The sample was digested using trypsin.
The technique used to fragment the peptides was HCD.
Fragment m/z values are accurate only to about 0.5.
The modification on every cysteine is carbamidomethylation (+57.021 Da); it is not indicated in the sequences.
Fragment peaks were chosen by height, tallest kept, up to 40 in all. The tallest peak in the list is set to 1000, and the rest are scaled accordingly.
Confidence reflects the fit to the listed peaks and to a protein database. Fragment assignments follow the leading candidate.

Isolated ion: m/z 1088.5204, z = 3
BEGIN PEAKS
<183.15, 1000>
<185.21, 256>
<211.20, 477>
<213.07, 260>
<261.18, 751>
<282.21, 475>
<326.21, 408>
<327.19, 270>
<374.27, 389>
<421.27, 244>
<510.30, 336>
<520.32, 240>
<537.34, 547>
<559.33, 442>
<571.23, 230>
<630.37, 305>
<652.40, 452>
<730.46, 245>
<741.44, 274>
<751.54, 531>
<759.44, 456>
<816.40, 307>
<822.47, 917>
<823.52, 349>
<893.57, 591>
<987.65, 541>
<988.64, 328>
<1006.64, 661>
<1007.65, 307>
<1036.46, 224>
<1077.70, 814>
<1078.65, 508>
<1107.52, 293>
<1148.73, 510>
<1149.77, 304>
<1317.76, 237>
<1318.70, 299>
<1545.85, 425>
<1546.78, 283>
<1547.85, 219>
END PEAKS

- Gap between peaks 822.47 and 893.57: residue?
  With a residue mass of 71.04, alanine (A) matches the gap of 71.10.

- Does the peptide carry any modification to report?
  No reportable modification.

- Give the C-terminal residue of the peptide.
  K, that is, lysine.

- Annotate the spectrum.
  y7 = 822.47, y10 = 1077.70, y2 = 261.18, y9 = 1006.64, y8 = 893.57, y4 = 537.34, b9 = 987.65, y6 = 751.54, y11 = 1148.73, y10+i = 1078.65, b2-H2O = 211.20, y5 = 652.40, b14 = 1545.85, b3 = 326.21, y3 = 374.27, y7+i = 823.52, b5 = 510.30, b9+i = 988.64, y9+i = 1007.65, y11+i = 1149.77, b14+i = 1546.78, b7 = 730.46, y4-NH3 = 520.32

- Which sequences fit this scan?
  LDPIAGYKEPACDDPDTEQAALAAVDYINK (confidence 99%)

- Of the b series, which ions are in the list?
  b3, b5, b7, b9 and b14.

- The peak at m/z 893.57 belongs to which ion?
  Identity of m/z 893.57: y8 - the last 8 residues (AAVDYINK), charge 1+.

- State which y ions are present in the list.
  y2, y3, y4, y5, y6, y7, y8, y9, y10 and y11.